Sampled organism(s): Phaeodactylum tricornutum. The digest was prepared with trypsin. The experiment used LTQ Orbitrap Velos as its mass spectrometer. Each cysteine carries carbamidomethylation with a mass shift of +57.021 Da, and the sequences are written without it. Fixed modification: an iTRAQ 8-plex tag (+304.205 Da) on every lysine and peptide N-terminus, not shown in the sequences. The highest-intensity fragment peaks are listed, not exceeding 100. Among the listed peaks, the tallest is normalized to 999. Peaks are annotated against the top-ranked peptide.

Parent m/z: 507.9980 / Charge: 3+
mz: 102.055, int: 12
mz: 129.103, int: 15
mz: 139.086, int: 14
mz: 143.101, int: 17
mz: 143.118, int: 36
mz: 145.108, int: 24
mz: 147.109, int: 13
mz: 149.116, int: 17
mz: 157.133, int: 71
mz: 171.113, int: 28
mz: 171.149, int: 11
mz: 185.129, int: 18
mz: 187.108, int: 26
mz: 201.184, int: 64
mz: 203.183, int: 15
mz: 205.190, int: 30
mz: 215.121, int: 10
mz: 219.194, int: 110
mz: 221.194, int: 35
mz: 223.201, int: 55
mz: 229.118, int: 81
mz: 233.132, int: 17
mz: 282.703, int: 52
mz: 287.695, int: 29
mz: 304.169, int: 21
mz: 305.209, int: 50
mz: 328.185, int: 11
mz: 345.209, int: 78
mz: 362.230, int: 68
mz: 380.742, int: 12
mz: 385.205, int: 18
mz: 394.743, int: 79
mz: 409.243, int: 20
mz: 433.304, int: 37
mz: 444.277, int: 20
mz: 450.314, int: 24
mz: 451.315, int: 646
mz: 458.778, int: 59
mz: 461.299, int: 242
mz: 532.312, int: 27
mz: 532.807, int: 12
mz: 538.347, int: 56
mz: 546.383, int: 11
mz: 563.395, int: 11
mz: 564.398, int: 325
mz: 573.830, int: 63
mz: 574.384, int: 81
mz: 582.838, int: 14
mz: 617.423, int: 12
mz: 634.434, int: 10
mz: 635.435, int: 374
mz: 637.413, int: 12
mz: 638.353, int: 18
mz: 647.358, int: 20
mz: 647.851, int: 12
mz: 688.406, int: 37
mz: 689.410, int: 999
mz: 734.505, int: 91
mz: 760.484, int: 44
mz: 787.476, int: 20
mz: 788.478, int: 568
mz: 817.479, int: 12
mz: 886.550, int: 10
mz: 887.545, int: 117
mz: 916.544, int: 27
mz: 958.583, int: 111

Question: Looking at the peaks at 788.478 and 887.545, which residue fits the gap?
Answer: Here the gap is 99.067, a match for valine (V) with its residue mass of 99.068.

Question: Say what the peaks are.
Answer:
m/z 451.315: y1
m/z 564.398: y2
m/z 282.703: y2(2+)
m/z 635.435: y3
m/z 734.505: y4
m/z 362.230: b1
m/z 461.299: b2
m/z 574.384: b3
m/z 689.410: b4
m/z 788.478: b5
m/z 887.545: b6
m/z 958.583: b7
m/z 617.423: y3-H2O
m/z 433.304: a2
m/z 546.383: a3
m/z 760.484: a5
m/z 143.118: int VA-CO
m/z 157.133: int AI-CO
m/z 171.113: int VA
m/z 185.129: int AI
m/z 229.118: int LD
m/z 328.185: int VLD
m/z 385.205: int DVVA
m/z 305.209: whole tag

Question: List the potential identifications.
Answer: GVLDVVAIK
Probability: 0.99

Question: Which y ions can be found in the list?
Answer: y1, y2, y3 and y4.